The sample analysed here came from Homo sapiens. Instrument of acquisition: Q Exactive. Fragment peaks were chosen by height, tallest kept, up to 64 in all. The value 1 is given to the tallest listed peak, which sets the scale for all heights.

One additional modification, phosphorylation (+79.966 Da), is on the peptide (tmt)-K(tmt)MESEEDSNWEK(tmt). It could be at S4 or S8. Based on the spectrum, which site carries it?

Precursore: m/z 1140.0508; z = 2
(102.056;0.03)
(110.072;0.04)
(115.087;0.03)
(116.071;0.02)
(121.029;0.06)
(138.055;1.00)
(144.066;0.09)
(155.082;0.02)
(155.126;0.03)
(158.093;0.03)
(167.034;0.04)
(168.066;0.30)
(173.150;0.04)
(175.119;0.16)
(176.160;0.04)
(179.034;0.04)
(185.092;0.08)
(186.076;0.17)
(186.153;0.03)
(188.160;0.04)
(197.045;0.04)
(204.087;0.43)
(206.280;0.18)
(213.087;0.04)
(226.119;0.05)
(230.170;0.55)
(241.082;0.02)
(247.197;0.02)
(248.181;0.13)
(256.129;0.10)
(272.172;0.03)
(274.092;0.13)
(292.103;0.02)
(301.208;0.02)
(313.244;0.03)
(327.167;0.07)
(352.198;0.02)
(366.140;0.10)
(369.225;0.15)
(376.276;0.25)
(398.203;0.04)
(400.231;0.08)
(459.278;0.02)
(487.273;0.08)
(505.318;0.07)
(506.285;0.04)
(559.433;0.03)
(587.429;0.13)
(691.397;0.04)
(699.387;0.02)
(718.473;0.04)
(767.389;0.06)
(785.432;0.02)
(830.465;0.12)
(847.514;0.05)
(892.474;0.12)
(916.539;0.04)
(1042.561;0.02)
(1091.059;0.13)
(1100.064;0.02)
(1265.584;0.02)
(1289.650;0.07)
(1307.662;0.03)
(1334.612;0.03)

Putting the modification on S4 matches y5 at 892.474 and y8 at 1265.584; putting it on S8 does not. The location is S4: (tmt)-K(tmt)MES(ph)EEDSNWEK(tmt).

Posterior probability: 0.98
Labelled peaks: [(230.170, "tag ion"), (376.276, "y1"), (587.429, "b1"), (1091.059, "prec-H3PO4^2"), (892.474, "y5"), (505.318, "y2"), (1289.650, "b7-H3PO4"), (847.514, "b3"), (718.473, "b2"), (916.539, "b4-H3PO4"), (691.397, "y3"), (102.056, "imm. E"), (1334.612, "y9-H3PO4"), (559.433, "a1"), (1265.584, "y8")]